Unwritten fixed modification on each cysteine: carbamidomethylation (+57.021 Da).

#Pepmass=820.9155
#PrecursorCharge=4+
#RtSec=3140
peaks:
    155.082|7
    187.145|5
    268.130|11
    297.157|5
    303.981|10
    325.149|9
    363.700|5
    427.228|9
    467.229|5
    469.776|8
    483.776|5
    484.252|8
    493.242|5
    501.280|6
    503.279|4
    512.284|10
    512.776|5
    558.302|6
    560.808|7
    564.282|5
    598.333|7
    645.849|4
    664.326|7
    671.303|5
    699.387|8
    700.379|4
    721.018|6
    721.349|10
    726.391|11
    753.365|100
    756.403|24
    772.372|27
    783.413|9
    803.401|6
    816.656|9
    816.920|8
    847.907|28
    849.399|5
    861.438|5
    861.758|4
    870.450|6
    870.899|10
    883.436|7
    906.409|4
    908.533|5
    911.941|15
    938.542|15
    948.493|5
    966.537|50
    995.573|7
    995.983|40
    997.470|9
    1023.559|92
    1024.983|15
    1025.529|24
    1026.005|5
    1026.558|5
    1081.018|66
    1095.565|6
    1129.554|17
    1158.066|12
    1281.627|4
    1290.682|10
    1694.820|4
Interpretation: DGVRGLTGPIGPP(ox)GPAGAP(ox)GDKGEAGPSGPAGPTGAR (fair)
Neutral mass: 3279.633 Da
Assignments: GP internal (155.082), GPP(ox) internal (268.130), PAGA internal (297.157), GPP(ox)G internal (325.149), y8++ (363.700), b9++ (427.228), b5-H2O+ (467.229), b10++ (483.776), y11++ (484.252), PP(ox)GPAG internal (493.242), y5+ (501.280), b11-H2O++ (503.279), b11++ (512.284), y6+ (558.302), b12++ (560.808), b6+ (598.333), b14++ (645.849), y23+++ (664.326), b7+ (699.387), y25+++ (721.018), y25+++ isotope (721.349), y8+ (726.391), y26+++ (753.365), b8+ (756.403), y27+++ (772.372), y9+ (783.413), precursor-NH3++++ (816.656), y19++ (847.907), y30+++ (861.438), y10+ (870.450), y20++ (883.436), y21++ (911.941), a10+ (938.542), b10+ (966.537), a11+ (995.573), y23++ (995.983), b11+ (1023.559), y25++ (1081.018), y13+ (1095.565), y26++ (1129.554), y27++ (1158.066), y15+ (1281.627), b14+ (1290.682), y19+ (1694.820)

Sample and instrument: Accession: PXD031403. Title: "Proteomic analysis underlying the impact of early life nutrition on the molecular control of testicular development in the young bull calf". The analysed material came from Bos taurus. The sample: material: testes parenchyma. Proteins were digested with trypsin. Instrument = Q Exactive; fragmentation = HCD.